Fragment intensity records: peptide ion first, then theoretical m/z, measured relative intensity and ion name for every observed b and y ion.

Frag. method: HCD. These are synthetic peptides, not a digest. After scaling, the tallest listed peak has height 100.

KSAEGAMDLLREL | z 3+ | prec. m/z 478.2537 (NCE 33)
132.102=16 <y1>
216.134=2 <b2>
265.668=2 <y4^2>
287.171=3 <b3>
322.211=4 <y5^2>
395.674=2 <b8^2>
417.246=45 <y3>
445.244=2 <y7^2>
473.235=14 <b5>
530.330=100 <y4>
544.273=69 <b6>
586.808=3 <b11^2>
643.414=41 <y5>
651.330=3 <b12^2>
675.313=10 <b7>
758.441=58 <y6>
790.340=34 <b8>
889.481=6 <y7>
903.424=4 <b9>

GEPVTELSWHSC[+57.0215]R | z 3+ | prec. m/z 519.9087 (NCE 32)
175.119=4 <y1>
187.071=22 <b2>
280.124=9 <y4^2>
284.124=2 <b3>
335.150=4 <y2>
373.164=5 <y5^2>
383.193=1 <b4>
416.680=8 <y6^2>
422.182=25 <y3>
473.222=21 <y7^2>
537.743=11 <y8^2>
559.241=27 <y4>
588.267=100 <y9^2>
637.801=30 <y10^2>
686.327=30 <y11^2>
726.367=1 <b7>
745.320=13 <y5>
832.352=22 <y6>
945.436=11 <y7>
1074.479=5 <y8>
1175.526=13 <y9>

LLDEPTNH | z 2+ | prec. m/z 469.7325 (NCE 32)
156.077=31 <y1>
227.175=23 <b2>
270.120=31 <y2>
342.202=14 <b3>
371.167=9 <y3>
468.220=100 <y4>
597.263=14 <y5>
712.290=55 <y6>
825.374=19 <y7>

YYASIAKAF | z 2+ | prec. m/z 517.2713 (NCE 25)
166.086=7 <y1>
237.123=4 <y2>
327.134=55 <b2>
365.218=9 <y3>
398.171=14 <b3>
434.732=1 <b8^2>
435.740=2 <y8^2>
436.255=17 <y4>
485.203=3 <b4>
549.340=10 <y5>
598.287=1 <b5>
636.372=34 <y6>
707.409=100 <y7>
797.419=1 <b7>
868.456=6 <b8>
870.472=15 <y8>

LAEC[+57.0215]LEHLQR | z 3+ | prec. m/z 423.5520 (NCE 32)
175.119=67 <y1>
185.128=29 <b2>
277.164=23 <y4^2>
303.178=44 <y2>
341.685=6 <y5^2>
398.227=13 <y6^2>
416.262=58 <y3>
427.197=5 <b7^2>
478.243=57 <y7^2>
542.764=21 <y8^2>
553.320=100 <y4>
578.282=47 <y9^2>
682.363=89 <y5>
795.447=58 <y6>
853.387=4 <b7>
955.478=43 <y7>

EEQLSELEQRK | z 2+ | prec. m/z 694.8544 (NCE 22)
147.113=10 <y1>
259.092=10 <b2>
303.214=15 <y2>
387.151=45 <b3>
431.272=50 <y3>
500.235=25 <b4>
560.315=25 <y4>
565.812=100 <y9^2>
587.267=10 <b5>
621.802=15 <b10^2>
630.333=55 <y10^2>
673.399=40 <y5>
716.310=15 <b6>
802.442=25 <y6>
889.474=80 <y7>
958.436=15 <b8>
1002.558=30 <y8>
1130.616=10 <y9>
1242.596=10 <b10>

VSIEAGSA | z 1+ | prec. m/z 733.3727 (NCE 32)
177.087=33 <y2>
187.108=67 <b2>
234.108=38 <y3>
300.192=38 <b3>
305.146=33 <y4>
429.234=100 <b4>
434.188=44 <y5>
500.271=27 <b5>
547.272=17 <y6>
557.293=10 <b6>
634.304=2 <y7>
644.325=8 <b7>

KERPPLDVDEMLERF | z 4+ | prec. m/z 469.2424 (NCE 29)
166.086=6 <y1>
226.119=3 <y3^2>
282.661=12 <y4^2>
322.187=9 <y2>
348.181=4 <y5^2>
414.246=2 <b3>
418.735=11 <b7^2>
451.230=66 <y3>
468.269=12 <b8^2>
525.783=50 <b9^2>
564.314=82 <y4>
590.304=100 <b10^2>
655.824=25 <b11^2>
695.354=12 <y5>
824.397=1 <y6>
836.462=3 <b7>
935.531=1 <b8>
1050.558=1 <b9>
1179.600=1 <b10>

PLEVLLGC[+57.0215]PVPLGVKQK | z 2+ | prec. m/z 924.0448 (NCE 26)
147.113=4 <y1>
211.144=16 <b2>
275.171=9 <y2>
340.187=55 <b3>
403.266=19 <y3>
439.255=59 <b4>
502.335=3 <y4>
552.339=56 <b5>
559.356=15 <y5>
648.379=2 <y12^2>
665.423=37 <b6>
672.440=2 <y6>
704.921=6 <y13^2>
722.445=10 <b7>
754.455=10 <y14^2>
769.493=80 <y7>
818.976=12 <y15^2>
850.992=2 <b16^2>
868.561=4 <y8>
875.518=3 <y16^2>
882.475=18 <b8>
965.614=50 <y9>
979.528=3 <b9>
1078.597=21 <b10>
1125.645=26 <y10>
1182.666=100 <y11>
1288.733=3 <b12>
1295.750=50 <y12>
1345.755=2 <b13>
1408.834=27 <y13>
1444.823=5 <b14>
1507.903=9 <y14>
1572.918=2 <b15>
1636.945=3 <y15>

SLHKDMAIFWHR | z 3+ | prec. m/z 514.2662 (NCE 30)
156.593=1 <y2^2>
175.119=18 <y1>
201.123=6 <b2>
249.632=5 <y3^2>
312.178=24 <y2>
323.166=22 <y4^2>
338.182=11 <b3>
356.676=3 <b6^2>
379.708=8 <y5^2>
392.195=19 <b7^2>
415.227=1 <y6^2>
448.737=7 <b8^2>
480.747=2 <y7^2>
498.257=65 <y3>
522.271=3 <b9^2>
538.261=1 <y8^2>
581.304=5 <b5>
602.308=11 <y9^2>
645.326=100 <y4>
670.838=19 <y10^2>
712.345=5 <b6>
758.410=17 <y5>
783.382=31 <b7>
829.447=5 <y6>
896.466=11 <b8>
960.487=1 <y7>
1043.534=3 <b9>
1075.514=6 <y8>

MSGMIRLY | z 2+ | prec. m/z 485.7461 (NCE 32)
182.081=17 <y1>
219.080=11 <b2>
276.101=8 <b3>
451.266=12 <y3>
564.350=20 <y4>
676.327=8 <b6>
695.391=9 <y5>
752.412=63 <y6>
839.444=100 <y7>